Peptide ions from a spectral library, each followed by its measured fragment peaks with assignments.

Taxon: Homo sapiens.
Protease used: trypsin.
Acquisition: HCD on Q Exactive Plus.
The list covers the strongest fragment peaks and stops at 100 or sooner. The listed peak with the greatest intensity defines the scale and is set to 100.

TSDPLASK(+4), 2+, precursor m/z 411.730
87.06   12
87.08   27
88.11   7
90.09   9
94.20   7
100.09   15
101.07   27
102.06   12
104.05   10
105.07   34
110.07   10
112.04   16
112.09   27
115.05   14
116.07   19
120.08   21
127.10   14
129.07   15
129.10   20
130.09   17
133.13   17 y1-H2O
137.12   10
141.07   9
143.08   14
145.10   17
147.11   23
151.14   19 y1
161.09   68 a2
170.09   9
171.08   27 b2-H2O
173.09   13
173.13   8
175.07   17
181.06   14
181.14   24
183.15   9
185.09   8
187.07   10
187.14   12
189.09   37 b2
197.13   36
203.07   12
203.10   19
204.13   13
211.14   22
215.14   34
216.10   18
219.15   9
231.10   19
238.17   24 y2
248.11   9
248.19   17
249.12   8
252.04   44
260.17   12 y5(2+)
261.16   12
267.07   40
281.68   8
282.18   13 internal PLA
286.10   14 b3-H2O
289.63   19
295.06   12
296.62   8
304.12   8
309.21   43 y3
310.63   36
324.63   19
325.14   10
326.17   12 internal DPL
326.63   18
333.14   10
345.65   9
346.16   15
348.12   11
351.25   13
369.21   12
373.65   10
395.68   10
397.21   9
407.14   19
422.29   15 y4
452.29   26
467.17   24
467.27   32
484.24   9
501.33   8 y5-H2O
509.18   16
519.34   100 y5
529.27   16
535.19   13
563.33   13
577.28   13
580.35   40
607.31   24
634.37   25 y6
718.35   23
721.41   19 y7
ID confidence: 99%

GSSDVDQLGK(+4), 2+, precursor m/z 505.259
112.09   11
115.05   18
117.07   41 a2
119.08   36
120.08   62
124.04   13
127.05   10 b2-H2O
128.28   8
129.07   16
129.10   14
133.13   22 y1-H2O
136.08   14
141.07   10
145.06   55 b2
147.08   14
149.05   62
150.04   12
151.04   16
151.14   17 y1
155.08   10
155.13   25
157.06   23
159.08   12
166.09   90
167.06   63
167.08   9
171.08   15
173.13   13
175.07   22
175.12   25
184.38   8
190.15   9 y2-H2O
195.08   19
203.07   25
208.16   52 y2
214.08   20 b3-H2O
215.10   12
221.09   10
230.11   11
231.12   13
239.10   16
242.11   15
242.96   10
244.09   20
256.13   10
256.17   25
260.13   12
277.12   17
278.19   15
281.05   24
283.05   27
299.06   82
299.60   13
301.06   100
301.10   14
321.24   35 y3
329.11   10 b4-H2O
331.20   15
340.17   10
343.02   13
343.16   11 internal VDQ
344.98   18
345.98   12
346.97   38
361.03   29
368.20   10
394.64   18
397.65   20
400.98   47
403.65   35
411.69   22
412.65   50
415.04   13
417.03   60
419.00   74
424.23   16 y8-H2O(2+)
432.27   15 y4-NH3
445.22   25
449.30   23 y4
465.25   10
472.67   14
478.67   12
487.67   20
564.33   77 y5
609.77   10
645.29   13
650.33   12
663.40   75 y6
680.00   9
680.30   11
697.32   13
714.38   12
715.36   12
778.42   41 y7
779.39   26
826.39   15
865.46   48 y8
ID confidence: 99%

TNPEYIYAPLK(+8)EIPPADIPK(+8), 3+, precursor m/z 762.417
157.06   8
159.08   22
171.08   19
181.06   12
183.15   6
187.14   29
188.10   13 a2
198.09   6 b2-H2O
199.07   10 b2-NH3
199.11   26
201.12   6
205.10   5
211.14   5
213.09   6
215.14   13
216.10   54 b2
227.10   49
234.17   7 y2-H2O
235.11   23
248.19   9
249.16   7
252.18   75 y2
256.09   6
262.12   9
263.10   7
274.10   55
277.16   7
326.10   8
347.25   11 y3-H2O
360.16   12
365.27   11 y3
373.22   12 y7(2+)
381.18   33 internal PPAD
385.22   8
390.17   43 internal PEY
393.18   7
397.21   6 internal PADI
425.17   9 b4-NH3
440.22   5 internal YIY
459.22   8
472.19   7
475.25   9
476.30   5 internal PLK(+8)E
490.19   5
494.26   24 internal PPADI
495.75   7
503.25   18 internal PEYI
518.19   5
532.29   18
585.34   5
589.38   11 internal PLK(+8)EI
606.29   6
606.83   10
624.27   6
629.29   9
631.36   6 y6-NH3
648.39   13 y6
666.32   11 internal PEYIY
667.41   10 y12(2+)
690.71   5
702.93   5 y13(2+)
709.35   7
710.39   6
737.35   20 internal PEYIYA
742.45   6
745.44   100 y7
778.43   10
784.46   9 y14(2+)
823.48   10
836.38   5
841.00   7 y15(2+)
858.52   10 y8
893.45   7
922.53   13 y16(2+)
947.49   5
968.54   7
969.55   10 y9-H2O
972.50   6
986.54   12
987.06   5 y17(2+)
987.54   32 y9
988.52   23
989.52   9
990.50   97
1035.09   6
1035.58   22 y18(2+)
1081.58   7
1082.64   13
1099.63   8
1102.56   5
1104.55   25
1123.67   8 y10
1212.65   10
1251.61   6
1317.75   6
1325.72   22
1333.81   24 y12
1366.63   6
1404.85   7 y13
1706.90   8
ID confidence: 99%

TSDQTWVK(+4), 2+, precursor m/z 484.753
101.07   10 immonium Q
102.06   2
115.05   2
116.07   30
116.08   2
120.07   2
120.08   4
125.07   3
127.05   3
130.07   3
131.08   2
133.06   7
133.13   15 y1-H2O
134.11   23 y1-NH3
136.08   56
143.08   27
145.06   8
150.13   2
151.14   45 y1
157.06   5
159.09   11 immonium W
161.09   100 a2
171.08   12 b2-H2O
173.13   4
175.07   5 internal SD-CO
175.12   5
181.14   3
185.09   3
189.09   42 b2
202.08   3
203.07   7 internal SD
212.10   3 internal QT-H2O
213.09   4
230.11   4 internal QT
232.20   3 y2-H2O
242.08   2
244.09   13 internal DQ
249.16   25
250.21   25 y2
258.16   5
260.14   5 internal TW-CO
268.09   2
277.15   4
286.10   11 b3-H2O
286.15   2
288.13   14 internal TW
304.12   4 b3
304.16   18
314.14   3
327.13   12 internal DQT-H2O
331.13   4 internal SDQ
345.14   17 internal DQT
365.22   14
381.16   2
387.20   3 internal TWV
396.15   3
398.18   2
399.17   3
402.17   2
402.24   3
414.16   7 b4-H2O
415.15   2 b4-NH3
416.20   2
425.22   2 y7-H2O(2+)
432.17   11 b4
436.22   2
436.29   22 y3
453.74   5
503.23   4
513.21   14
519.32   3 y4-H2O
531.22   7 internal DQTW
533.22   2 b5
537.33   28 y4
542.25   5
577.31   7
582.23   2
590.26   3
600.24   11
604.27   4
612.27   2
618.25   3
630.29   4
647.39   7 y5-H2O
648.37   18 y5-NH3
665.39   24 y5
673.29   3
674.28   2
691.30   37
701.29   3 b6-H2O
717.33   3
762.42   4 y6-H2O
763.40   5 y6-NH3
779.41   3
780.42   72 y6
804.38   8
849.44   10 y7-H2O
866.44   3
867.45   51 y7
877.43   2
ID confidence: 99%

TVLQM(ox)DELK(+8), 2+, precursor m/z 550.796
120.08   3
128.11   4
129.10   4
130.09   3
131.12   3
133.13   1
134.11   1
136.08   5
137.10   3
137.12   4 y1-H2O
147.11   1
151.14   2
155.13   5 y1
157.10   2
173.13   100 a2
175.11   3
181.14   2
183.11   1 b2-H2O
185.09   1
185.16   3 internal VL-CO
187.14   4
201.12   31 b2
201.15   1
203.10   4
213.16   1 internal VL
215.14   2
221.09   1
225.12   2
231.09   3
237.12   1
242.15   7 internal LQ
245.08   1 internal DE
248.19   2
263.07   1 internal M(ox)D
266.16   1
268.21   4 y2
277.20   1
283.18   1
314.21   1 b3
358.16   1 internal DEL
379.24   2 y3-H2O
385.19   2 y6-H2O(2+)
392.11   3 internal M(ox)DE
394.19   2 y6(2+)
397.25   2 y3
433.22   2
441.20   1
450.73   5 y7(2+)
493.32   1
503.14   2
505.20   1 internal M(ox)DEL
512.28   3 y4
520.17   1 internal QM(ox)DE
532.74   2
533.78   1
542.33   1
569.26   2
595.32   6 y5-CH4SO
605.26   1
615.25   1
633.26   4
658.33   1
659.32   12 y5
701.40   1
705.37   2
706.35   6
723.38   7 y6-CH4SO
736.45   2
746.35   1
769.36   4 y6-H2O
770.35   8 y6-NH3
771.37   2
787.38   11 y6
801.42   1
833.48   1
834.48   1
835.47   3
836.46   25 y7-CH4SO
860.46   2
865.42   2
882.45   1 y7-H2O
898.49   1
899.49   6
900.46   32 y7
999.53   1 y8
ID confidence: 90%